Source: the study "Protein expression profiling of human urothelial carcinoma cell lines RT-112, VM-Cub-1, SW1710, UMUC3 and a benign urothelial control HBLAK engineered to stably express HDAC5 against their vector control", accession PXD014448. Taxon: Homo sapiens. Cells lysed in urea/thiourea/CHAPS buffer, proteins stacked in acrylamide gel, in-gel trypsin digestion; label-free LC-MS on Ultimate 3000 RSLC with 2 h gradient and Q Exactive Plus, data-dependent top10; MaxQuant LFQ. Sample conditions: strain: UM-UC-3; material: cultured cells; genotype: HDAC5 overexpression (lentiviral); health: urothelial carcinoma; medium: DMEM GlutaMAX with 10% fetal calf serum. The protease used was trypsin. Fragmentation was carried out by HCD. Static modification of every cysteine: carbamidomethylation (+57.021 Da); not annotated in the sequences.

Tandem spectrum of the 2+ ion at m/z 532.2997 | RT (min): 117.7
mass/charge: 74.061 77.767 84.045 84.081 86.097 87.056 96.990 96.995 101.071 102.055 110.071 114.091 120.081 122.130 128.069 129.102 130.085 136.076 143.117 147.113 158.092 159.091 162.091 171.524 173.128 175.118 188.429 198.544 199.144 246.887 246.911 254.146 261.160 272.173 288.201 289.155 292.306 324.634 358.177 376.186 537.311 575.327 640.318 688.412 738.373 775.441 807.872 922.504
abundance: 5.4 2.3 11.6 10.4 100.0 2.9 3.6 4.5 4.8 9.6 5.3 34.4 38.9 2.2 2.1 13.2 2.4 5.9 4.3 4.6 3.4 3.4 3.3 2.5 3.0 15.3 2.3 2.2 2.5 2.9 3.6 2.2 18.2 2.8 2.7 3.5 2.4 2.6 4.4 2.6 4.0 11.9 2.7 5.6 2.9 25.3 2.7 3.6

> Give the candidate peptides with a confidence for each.
LDFLWKNK
Confidence in the match: 95%

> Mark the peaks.
Imm-K-NH3 (84.08); Imm-L/I (86.10); Imm-N (87.06); Imm-F (120.08); y1-H2O (129.10); y1-NH3 (130.09); y1 (147.11); Imm-W (159.09); internal-FL (261.16); b3-H2O (358.18); b3 (376.19); y4 (575.33); y5 (688.41)

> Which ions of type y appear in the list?
y1, y4 and y5.

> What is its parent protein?
Adenylate cyclase type 2 (ADCY2, Q08462), residues 830 to 837.